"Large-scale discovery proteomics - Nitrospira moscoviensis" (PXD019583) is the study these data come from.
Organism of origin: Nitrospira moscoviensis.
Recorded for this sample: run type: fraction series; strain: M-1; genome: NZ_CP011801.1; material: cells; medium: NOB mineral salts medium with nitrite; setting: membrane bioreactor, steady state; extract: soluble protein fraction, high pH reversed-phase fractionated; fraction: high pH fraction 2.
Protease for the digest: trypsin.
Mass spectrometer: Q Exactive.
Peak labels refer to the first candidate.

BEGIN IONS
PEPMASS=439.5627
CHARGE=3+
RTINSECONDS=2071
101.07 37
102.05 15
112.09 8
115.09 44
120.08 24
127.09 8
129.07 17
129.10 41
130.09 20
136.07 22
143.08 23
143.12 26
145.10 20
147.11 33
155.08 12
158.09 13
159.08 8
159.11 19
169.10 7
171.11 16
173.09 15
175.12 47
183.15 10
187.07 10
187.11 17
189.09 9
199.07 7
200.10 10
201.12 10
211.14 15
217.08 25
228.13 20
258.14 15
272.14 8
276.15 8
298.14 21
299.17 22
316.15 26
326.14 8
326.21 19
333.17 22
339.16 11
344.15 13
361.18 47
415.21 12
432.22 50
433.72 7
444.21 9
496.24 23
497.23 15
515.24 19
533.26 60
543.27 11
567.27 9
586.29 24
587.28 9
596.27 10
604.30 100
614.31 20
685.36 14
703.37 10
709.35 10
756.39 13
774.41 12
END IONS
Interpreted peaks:
175.12 y1 +R
361.18 y3 +GE
432.22 y4 +A
533.26 y5 +T
604.30 y6 +A
703.37 y7 +V
774.41 y8 +A
187.11 b2 +VS
316.15 b3 +E
415.21 b4 +V
543.27 b5 +Q
614.31 b6 +A
158.09 y1-NH3
344.15 y3-NH3
586.29 y6-H2O
685.36 y7-H2O
756.39 y8-H2O
169.10 b2-H2O
298.14 b3-H2O
159.11 a2
129.07 int(AG)
143.12 int(AV-CO)
145.10 int(AT-CO)
155.08 int(AT-H2O)
159.08 int(GE-CO)
171.11 int(AV)
173.09 int(AT)
187.07 int(GE)
189.09 int(SE-CO)
199.07 int(SE-H2O)
200.10 int(QA)
217.08 int(SE)
228.13 int(VQ)
299.17 int(VQA)
444.21 int(SEVQ)
101.07 Imm-Q
102.05 Imm-E
112.09 Imm-R-NH3
Possible sequences:
  VSEVQAVATAGER: 99%
Chemical formula: C54H93N17O21 | Error: -5.2 ppm | Matched intensity: 65% | Cleavages seen: 10 of 12 | Protein match: DUF1015 domain-containing protein (NITMOv2_3738, A0A0K2GH05) | Location: 405-417 | Organism: Nitrospira moscoviensis | Observed mass: 1315.666 Da | Stretches of unproven order: V1-S2, G11-E12